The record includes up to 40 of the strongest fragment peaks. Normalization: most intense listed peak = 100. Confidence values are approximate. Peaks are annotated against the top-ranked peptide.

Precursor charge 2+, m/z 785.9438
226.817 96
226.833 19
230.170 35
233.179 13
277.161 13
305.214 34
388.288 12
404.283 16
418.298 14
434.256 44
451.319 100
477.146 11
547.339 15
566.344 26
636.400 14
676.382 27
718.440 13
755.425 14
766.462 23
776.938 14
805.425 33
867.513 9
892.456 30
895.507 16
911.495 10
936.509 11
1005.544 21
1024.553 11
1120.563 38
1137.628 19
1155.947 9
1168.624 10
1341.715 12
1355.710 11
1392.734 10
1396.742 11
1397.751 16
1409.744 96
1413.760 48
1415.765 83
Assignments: y1+ = 451.319, y2+ = 566.344, y4+ = 766.462, y5+ = 895.507, y6+ = 1024.553, y7+ = 1137.628, b1+ = 434.256, b2+ = 547.339, b3+ = 676.382, b4+ = 805.425, b5+ = 892.456, b6+ = 1005.544, b7+ = 1120.563, prec-H2O++ = 776.938, whole tag = 305.214
Potential peptides:
1. [TMTpro]-ELEESIDK[TMTpro] (0.99)
Modifications: a TMTpro tag on the N-terminus and a TMTpro tag on K8
Calculated mass: 1569.8747 Da
Error: -1.1 ppm
Matched intensity: 43%
Bonds covered: 7 of 7
From protein: Uncharacterized protein (Bd2383, Q6MKK5)
Location: 183-190
Taxon: Bdellovibrio bacteriovorus
Measured neutral mass: 1569.873 Da

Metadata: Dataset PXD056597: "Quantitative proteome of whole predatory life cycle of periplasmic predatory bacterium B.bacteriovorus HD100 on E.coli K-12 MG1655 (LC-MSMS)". Material from Bdellovibrio bacteriovorus HD100 was analysed. Cell pellets boiled in SDS/DTT, SP3 cleanup, trypsin digestion, TMTpro 18-plex labelling with pooled reference, high-pH reversed-phase prefractionation into 9 pools, nano-LC C18 DDA on Orbitrap with HCD. Peptides were produced with trypsin as the protease. Spectrometer: Orbitrap Fusion Lumos.